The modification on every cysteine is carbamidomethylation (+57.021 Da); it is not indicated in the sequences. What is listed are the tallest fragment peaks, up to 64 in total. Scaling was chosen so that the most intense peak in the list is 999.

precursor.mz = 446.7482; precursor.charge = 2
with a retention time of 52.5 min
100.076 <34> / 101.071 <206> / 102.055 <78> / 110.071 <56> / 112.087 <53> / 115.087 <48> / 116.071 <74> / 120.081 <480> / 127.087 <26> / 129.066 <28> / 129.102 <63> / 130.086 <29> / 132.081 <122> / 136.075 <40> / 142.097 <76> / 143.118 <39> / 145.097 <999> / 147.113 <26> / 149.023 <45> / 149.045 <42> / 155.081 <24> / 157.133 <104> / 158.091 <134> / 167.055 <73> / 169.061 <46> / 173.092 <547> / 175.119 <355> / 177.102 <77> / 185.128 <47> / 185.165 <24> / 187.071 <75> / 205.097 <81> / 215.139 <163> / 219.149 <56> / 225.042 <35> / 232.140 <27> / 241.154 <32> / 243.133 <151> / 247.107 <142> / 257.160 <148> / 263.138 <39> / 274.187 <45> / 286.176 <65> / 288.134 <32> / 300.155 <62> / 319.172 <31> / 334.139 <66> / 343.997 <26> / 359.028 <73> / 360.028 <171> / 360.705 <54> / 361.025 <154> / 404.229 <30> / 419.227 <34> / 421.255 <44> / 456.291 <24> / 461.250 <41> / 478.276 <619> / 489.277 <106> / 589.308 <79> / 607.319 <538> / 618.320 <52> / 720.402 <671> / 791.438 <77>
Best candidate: TALEGFVR
Probability correct: 99%
Modifications: none; Elemental formula: C40H65N11O12; Calculated monoisotopic mass: 891.4814 Da; Error: +0.5 ppm; Matched intensity: 74%; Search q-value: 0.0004; Measured neutral mass: 891.482 Da; Residues whose order the peaks leave open: none
Matched peaks:
175.12: y1
274.19: y2
421.26: y3
478.28: y4
607.32: y5
720.40: y6
360.71: y6++
791.44: y7
173.09: b2
286.18: b3
158.09: y1-NH3
257.16: y2-NH3
404.23: y3-NH3
461.25: y4-NH3
589.31: y5-H2O
155.08: b2-H2O
145.10: a2
157.13: internal AL-CO
169.06: internal EG-H2O
177.10: internal GF-CO
185.13: internal AL
187.07: internal EG
205.10: internal GF
215.14: internal LE-CO
243.13: internal LE
300.16: internal LEG
334.14: internal EGF
102.06: imm. E
112.09: imm. R-NH3
120.08: imm. F

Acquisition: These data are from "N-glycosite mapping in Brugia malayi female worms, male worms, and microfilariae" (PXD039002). Sample from Brugia malayi. Sample conditions: material: microfilariae; time: microfilariae; treatment: PNGase F deglycosylation in 18O water; extract: total tryptic peptides (no enrichment). The proteins had been digested by trypsin. Acquisition: HCD on Q Exactive.